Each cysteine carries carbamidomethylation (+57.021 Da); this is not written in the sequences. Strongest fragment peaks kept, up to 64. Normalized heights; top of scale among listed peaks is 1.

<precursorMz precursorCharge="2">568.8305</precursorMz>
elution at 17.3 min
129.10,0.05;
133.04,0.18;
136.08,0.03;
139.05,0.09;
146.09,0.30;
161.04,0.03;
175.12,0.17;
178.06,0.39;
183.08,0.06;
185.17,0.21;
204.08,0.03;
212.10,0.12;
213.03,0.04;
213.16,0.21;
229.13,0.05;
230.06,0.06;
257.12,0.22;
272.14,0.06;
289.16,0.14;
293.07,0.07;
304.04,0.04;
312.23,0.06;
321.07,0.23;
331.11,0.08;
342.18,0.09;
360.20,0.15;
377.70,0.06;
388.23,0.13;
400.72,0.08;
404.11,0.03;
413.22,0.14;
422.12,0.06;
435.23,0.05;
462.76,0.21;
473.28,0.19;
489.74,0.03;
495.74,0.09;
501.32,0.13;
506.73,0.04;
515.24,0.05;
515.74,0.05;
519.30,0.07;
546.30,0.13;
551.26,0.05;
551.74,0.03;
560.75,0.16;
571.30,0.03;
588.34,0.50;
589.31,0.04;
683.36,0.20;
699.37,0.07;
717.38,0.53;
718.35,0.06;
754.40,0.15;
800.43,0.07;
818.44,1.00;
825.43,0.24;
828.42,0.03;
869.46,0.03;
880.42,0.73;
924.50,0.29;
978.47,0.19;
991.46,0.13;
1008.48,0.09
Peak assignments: 175.12 [y1 +R]; 546.30 [y5]; 683.36 [y6 +H]; 342.18 [y6++]; 754.40 [y7 +A]; 377.70 [y7++]; 825.43 [y8 +A]; 413.22 [y8++]; 924.50 [y9 +V]; 462.76 [y9++]; 519.30 [y10++ +I]; 213.16 [b2 +VI]; 312.23 [b3 +V]; 185.17 [a2]
Assignment: VIVAAHGNSLR
Probability correct: 99%
Modified residues: none
Precursor error: +0.2 ppm
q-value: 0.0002
Observed mass: 1135.646 Da
Residues whose order the peaks leave open: G7-L10

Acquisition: Proteolytic enzyme: trypsin. For these measurements the instrument was LTQ Orbitrap Elite and fragmentation was done by HCD.